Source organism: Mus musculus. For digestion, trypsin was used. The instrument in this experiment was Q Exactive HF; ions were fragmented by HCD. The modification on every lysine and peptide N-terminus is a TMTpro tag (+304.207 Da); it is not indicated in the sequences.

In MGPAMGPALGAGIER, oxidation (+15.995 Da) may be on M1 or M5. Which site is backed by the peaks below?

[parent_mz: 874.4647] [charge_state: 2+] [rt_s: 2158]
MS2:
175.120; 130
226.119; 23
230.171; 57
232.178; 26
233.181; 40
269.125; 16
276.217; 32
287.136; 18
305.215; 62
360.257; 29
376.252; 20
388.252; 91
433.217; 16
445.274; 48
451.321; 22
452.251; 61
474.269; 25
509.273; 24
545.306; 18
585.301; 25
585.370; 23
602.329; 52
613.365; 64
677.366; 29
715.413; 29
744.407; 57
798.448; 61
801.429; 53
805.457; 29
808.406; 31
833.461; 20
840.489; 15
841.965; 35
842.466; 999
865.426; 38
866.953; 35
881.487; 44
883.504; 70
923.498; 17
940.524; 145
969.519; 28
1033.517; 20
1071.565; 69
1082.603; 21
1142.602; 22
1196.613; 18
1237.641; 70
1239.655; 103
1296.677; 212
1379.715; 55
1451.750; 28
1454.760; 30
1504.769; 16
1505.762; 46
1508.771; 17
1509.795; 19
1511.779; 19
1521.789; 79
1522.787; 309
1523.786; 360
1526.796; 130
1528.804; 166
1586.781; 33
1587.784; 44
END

ion(s): y11 at 1071.565, y13 at 1239.655 and y14 at 1296.677 | fits: M1 | does not fit: M5. So it is M1: M(+15.99)GPAMGPALGAGIER.

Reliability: 0.99
Annotation: 175.120 is y1, 226.119 is internal GPA, 287.136 is y2-NH3, 305.215 is intact tag, 445.274 is b2-CH4SO, 452.251 is b1, 474.269 is y4, 509.273 is b2, 545.306 is y5, 585.301 is y6-NH3, 602.329 is y6, 613.365 is b4-CH4SO, 677.366 is b4, 715.413 is y7, 744.407 is b5-CH4SO, 801.429 is b6-CH4SO, 808.406 is b5, 842.466 is p-CH4SO++, 865.426 is b6, 883.504 is y9, 923.498 is y10-NH3, 940.524 is y10, 969.519 is b8-CH4SO, 1033.517 is b8, 1071.565 is y11, 1082.603 is b9-CH4SO, 1142.602 is y12, 1239.655 is y13, 1296.677 is y14